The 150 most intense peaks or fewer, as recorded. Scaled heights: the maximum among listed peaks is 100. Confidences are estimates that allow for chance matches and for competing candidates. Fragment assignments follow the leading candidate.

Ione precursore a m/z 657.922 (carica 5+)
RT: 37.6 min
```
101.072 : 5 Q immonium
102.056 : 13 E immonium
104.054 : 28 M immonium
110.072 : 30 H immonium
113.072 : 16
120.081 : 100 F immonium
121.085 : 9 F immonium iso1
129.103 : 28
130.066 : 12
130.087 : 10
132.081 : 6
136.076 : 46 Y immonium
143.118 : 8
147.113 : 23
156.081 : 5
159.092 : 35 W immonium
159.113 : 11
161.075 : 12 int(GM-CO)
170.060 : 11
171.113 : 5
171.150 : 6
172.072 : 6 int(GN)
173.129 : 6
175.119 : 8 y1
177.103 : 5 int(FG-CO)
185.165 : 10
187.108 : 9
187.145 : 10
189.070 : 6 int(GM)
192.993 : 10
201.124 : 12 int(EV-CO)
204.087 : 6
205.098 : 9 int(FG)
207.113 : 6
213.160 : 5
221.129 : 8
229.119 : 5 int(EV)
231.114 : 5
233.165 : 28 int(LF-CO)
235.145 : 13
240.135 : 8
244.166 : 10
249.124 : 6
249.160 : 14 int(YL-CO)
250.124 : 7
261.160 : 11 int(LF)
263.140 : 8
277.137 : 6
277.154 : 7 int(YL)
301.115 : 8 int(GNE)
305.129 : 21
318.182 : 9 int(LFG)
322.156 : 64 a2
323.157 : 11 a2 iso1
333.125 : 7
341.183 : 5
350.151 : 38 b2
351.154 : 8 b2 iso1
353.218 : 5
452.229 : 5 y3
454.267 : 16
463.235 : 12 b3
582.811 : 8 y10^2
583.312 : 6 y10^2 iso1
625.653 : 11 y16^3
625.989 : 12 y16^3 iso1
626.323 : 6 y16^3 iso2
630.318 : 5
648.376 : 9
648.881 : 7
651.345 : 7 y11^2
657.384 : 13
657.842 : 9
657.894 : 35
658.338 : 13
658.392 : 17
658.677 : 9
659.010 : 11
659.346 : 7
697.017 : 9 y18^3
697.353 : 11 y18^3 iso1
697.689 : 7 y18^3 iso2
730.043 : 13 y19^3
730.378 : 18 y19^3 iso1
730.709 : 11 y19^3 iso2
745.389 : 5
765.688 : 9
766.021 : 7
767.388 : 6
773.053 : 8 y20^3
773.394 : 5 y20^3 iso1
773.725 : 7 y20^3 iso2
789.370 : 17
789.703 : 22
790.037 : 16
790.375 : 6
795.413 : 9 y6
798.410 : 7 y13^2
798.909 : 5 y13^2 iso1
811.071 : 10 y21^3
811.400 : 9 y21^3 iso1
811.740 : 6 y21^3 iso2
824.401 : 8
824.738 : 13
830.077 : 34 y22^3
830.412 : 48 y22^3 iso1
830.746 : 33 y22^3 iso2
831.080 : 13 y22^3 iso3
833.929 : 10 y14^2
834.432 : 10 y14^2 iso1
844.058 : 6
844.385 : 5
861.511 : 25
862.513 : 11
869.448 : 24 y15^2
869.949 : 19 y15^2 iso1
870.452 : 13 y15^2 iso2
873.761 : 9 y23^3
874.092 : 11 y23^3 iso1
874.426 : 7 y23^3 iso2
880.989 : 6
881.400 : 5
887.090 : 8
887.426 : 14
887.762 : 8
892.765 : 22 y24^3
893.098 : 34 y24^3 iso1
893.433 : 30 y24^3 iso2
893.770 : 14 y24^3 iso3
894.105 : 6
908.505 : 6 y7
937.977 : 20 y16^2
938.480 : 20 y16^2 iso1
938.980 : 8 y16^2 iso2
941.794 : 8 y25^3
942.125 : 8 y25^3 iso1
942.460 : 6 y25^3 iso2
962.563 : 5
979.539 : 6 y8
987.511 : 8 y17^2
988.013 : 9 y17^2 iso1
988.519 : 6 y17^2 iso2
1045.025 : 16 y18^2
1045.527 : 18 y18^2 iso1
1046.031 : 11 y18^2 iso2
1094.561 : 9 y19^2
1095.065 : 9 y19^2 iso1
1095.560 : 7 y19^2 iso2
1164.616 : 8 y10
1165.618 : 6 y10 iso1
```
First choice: WYLFGMGNEVDVHAAFFHGQALTNKNYR (prob. 0.99)
Elemental formula: C152H213N41O40S | Monoisotopic mass: 3284.5614 Da | Backbone bonds with an ion: 21 of 27 | Protein: Ceruloplasmin (CP, P00450) | Location: 283-310 | Protein's organism: Homo sapiens | Observed mass: 3284.574 Da | Order taken from the database: W1-Y2, G19-Q20, T23-K25, N26-Y27

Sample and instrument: Sample from Homo sapiens. Sample details: material: blood plasma; clinical group: obesity; extract: undepleted plasma digest. Proteolysis: trypsin. Spectra were acquired by HCD fragmentation.